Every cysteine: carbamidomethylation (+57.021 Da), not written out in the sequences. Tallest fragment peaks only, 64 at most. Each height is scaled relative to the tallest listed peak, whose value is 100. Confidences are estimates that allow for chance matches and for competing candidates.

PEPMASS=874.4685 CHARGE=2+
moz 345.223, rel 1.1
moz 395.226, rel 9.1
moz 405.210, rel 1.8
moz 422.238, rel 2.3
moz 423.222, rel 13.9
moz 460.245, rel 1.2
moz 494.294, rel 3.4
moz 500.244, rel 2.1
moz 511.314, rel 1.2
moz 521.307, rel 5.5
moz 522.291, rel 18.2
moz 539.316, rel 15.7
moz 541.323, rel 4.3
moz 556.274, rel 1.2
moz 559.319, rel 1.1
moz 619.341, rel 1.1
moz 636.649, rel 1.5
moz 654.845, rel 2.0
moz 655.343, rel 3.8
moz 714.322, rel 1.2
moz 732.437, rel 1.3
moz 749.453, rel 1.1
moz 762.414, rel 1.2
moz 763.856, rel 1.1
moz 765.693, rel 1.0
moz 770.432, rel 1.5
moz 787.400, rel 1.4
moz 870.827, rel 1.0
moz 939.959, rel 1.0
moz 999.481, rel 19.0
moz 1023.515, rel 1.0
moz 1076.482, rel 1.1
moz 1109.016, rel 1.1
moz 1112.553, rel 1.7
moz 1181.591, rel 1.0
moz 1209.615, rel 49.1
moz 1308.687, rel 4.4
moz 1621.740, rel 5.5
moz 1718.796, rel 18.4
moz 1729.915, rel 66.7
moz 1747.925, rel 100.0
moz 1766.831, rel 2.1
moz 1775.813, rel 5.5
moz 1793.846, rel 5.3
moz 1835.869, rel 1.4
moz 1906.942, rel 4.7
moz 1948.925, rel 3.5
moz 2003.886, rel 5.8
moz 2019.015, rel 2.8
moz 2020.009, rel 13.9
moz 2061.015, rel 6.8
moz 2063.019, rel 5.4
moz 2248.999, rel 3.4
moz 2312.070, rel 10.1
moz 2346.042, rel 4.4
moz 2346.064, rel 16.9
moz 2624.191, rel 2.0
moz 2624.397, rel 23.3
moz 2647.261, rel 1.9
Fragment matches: 345.223 [y3], 460.245 [y4], 559.319 [y5], 787.400 [y7], 999.481 [y9], 500.244 [y9++], 1112.553 [y10], 1209.615 [y11], 1308.687 [y12], 654.845 [y12++], 539.316 [b5], 749.453 [b7], 655.343 [y6-H2O], 422.238 [b4-H2O], 423.222 [b4-NH3], 521.307 [b5-H2O], 522.291 [b5-NH3], 619.341 [b6-NH3], 1747.925 [precursor]
Proposed peptide: QPTIVPIPDNNVDIGR
Match confidence: very high
PTMs: none | Elemental formula: C76H126N22O25 | Monoisotopic mass: 1746.9264 Da | Error: -2.3 ppm | Backbone bonds with an ion: 8 of 15 | Precursor neutral mass: 1746.922 Da

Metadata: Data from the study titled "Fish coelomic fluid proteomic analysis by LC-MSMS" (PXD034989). The proteins had been digested by trypsin. Spectra were acquired on timsTOF Pro.